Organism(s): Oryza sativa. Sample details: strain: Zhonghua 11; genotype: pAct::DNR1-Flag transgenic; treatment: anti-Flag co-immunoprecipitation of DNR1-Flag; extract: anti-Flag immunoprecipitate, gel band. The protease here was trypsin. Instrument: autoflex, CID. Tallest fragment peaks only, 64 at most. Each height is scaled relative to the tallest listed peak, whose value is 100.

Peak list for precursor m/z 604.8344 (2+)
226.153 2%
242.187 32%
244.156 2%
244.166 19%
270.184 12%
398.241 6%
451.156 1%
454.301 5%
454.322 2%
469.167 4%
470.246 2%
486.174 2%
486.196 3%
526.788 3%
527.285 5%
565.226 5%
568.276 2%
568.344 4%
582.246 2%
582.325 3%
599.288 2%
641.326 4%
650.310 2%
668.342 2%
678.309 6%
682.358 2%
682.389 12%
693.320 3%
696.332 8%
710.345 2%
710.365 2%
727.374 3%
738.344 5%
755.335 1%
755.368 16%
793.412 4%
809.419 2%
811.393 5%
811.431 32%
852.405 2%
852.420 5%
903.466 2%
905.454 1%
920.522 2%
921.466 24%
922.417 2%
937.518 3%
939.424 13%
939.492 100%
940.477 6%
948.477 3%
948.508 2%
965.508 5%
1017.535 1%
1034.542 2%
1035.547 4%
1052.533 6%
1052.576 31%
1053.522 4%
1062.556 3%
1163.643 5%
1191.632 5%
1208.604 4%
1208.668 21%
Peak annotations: 244.166 [y2], 454.301 [y4], 568.344 [y5], 682.389 [y6], 811.431 [y7], 939.492 [y8], 470.246 [y8++], 1052.576 [y9], 526.788 [y9++], 270.184 [b2], 398.241 [b3], 527.285 [b4], 641.326 [b5], 755.368 [b6], 852.420 [b7], 965.508 [b8], 1062.556 [b9], 226.153 [y2-H2O], 793.412 [y7-H2O], 921.466 [y8-H2O], 1035.547 [y9-NH3], 738.344 [b6-NH3], 948.477 [b8-NH3], 242.187 [a2], 727.374 [a6], 1208.668 [precursor], 486.196 [internal QENN]
Shortlist:
1. [Carbamidomethyl]-VLQENNPIPK (prob. 0.75)